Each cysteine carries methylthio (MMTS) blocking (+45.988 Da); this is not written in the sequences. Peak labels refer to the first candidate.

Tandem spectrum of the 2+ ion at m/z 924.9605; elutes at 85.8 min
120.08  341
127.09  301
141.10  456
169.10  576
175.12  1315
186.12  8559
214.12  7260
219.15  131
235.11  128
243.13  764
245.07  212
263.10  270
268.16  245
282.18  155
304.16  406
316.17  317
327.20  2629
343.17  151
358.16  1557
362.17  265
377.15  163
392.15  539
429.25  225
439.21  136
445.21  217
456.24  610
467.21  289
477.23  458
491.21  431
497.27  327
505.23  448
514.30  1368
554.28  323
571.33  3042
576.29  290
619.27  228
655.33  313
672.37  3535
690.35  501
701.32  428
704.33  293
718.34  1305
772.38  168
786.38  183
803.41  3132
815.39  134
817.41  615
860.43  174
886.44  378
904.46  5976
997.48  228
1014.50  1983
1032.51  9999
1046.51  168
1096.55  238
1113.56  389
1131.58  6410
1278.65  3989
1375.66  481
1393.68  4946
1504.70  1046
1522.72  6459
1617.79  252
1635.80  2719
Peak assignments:
175.12 y1
304.16 y2
514.30 y4
672.37 y6
803.41 y7
904.46 y8
1032.51 y9
1131.58 y10
1278.65 y11
1393.68 y12
1522.72 y13
1635.80 y14
214.12 b2
327.20 b3
456.24 b4
718.34 b6
817.41 b7
1046.51 b9
497.27 y4-NH3
786.38 y7-NH3
886.44 y8-H2O
1014.50 y9-H2O
1113.56 y10-H2O
1375.66 y12-H2O
1504.70 y13-H2O
1617.79 y14-H2O
701.32 b6-NH3
186.12 a2
690.35 a6
235.11 int. DF-CO
243.13 int. IE
263.10 int. DF
268.16 int. GPL
358.16 int. IED
362.17 int. DFV
392.15 int. EDF
491.21 int. EDFV
505.23 int. IEDF
120.08 imm. F
Potential peptides:
1) NVIEDFVQTMTGPLER (confident, 99%)
Molecular formula: C80H129N21O27S | Precursor mass error: -1.2 ppm | Bond coverage: 12 of 15 | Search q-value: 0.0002

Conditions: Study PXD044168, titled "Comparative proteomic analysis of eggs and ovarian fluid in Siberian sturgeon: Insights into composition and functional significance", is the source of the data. The biological source of the sample is Acipenser baerii. Digestion enzyme: trypsin. Note that the instrument was Orbitrap Exploris 480.